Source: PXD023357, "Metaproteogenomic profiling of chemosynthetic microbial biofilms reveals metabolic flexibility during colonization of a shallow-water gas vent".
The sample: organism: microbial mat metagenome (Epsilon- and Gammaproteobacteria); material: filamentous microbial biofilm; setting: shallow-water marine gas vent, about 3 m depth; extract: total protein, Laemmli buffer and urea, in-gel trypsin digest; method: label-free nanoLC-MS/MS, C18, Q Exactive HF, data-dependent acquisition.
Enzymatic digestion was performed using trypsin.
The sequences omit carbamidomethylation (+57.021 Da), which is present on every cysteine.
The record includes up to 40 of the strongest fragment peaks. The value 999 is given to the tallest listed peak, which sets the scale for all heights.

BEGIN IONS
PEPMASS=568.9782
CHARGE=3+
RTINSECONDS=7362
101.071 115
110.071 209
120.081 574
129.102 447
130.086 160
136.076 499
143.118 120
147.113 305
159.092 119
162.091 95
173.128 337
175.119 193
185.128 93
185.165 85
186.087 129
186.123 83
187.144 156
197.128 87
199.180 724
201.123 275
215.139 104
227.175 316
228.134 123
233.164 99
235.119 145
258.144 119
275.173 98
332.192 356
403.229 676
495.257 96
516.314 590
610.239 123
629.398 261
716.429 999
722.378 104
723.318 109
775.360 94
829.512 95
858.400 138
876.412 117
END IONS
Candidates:
- LIANM(ox)TDTISLIAGQK 0.99
Formula: C73H129N19O25S | Mass error: -0.0 ppm | Backbone bonds with an ion: 10 of 15 | Observed mass: 1703.913 Da | Order taken from the database: A3-D7
Fragment ions:
y1: 147.11
y2: 275.17
y3: 332.19
y4: 403.23
y5: 516.31
y6: 629.40
y7: 716.43
y8: 829.51
b2: 227.18
b7: 775.36
b8: 876.41
y1-H2O: 129.10
y1-NH3: 130.09
y2-NH3: 258.14
b8-H2O: 858.40
a2: 199.18
int IS-CO: 173.13
int IA: 185.13
int AN: 186.09
int TI-CO: 187.14
int TI-H2O: 197.13
int IS: 201.12
int TI: 215.14
immonium Q: 101.07